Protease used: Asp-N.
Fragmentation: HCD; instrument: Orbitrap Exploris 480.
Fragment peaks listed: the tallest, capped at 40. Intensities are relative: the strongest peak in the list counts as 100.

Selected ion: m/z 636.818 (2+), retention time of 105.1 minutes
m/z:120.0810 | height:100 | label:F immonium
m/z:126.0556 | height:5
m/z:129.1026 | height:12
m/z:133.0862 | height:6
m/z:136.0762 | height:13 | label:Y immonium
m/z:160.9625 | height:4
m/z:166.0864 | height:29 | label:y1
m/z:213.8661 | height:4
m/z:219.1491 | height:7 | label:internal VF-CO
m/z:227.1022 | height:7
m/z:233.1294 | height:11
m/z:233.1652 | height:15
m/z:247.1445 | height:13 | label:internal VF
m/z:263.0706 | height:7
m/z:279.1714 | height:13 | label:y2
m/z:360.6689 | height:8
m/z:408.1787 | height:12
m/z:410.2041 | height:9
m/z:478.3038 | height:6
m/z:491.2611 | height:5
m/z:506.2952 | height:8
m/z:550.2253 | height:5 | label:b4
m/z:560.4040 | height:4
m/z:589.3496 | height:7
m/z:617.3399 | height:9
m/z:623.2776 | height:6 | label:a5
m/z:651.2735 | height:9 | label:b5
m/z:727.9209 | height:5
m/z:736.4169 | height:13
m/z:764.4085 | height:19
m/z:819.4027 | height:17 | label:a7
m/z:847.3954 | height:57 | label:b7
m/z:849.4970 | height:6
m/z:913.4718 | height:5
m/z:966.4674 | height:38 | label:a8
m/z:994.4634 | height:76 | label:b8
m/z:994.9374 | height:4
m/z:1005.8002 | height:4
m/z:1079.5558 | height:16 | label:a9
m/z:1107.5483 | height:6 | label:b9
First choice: DDYRTPVFIF (confidence 99%)
Theoretical neutral mass: 1271.6186 Da
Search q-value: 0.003
Peptide ends: one end was not made by the enzyme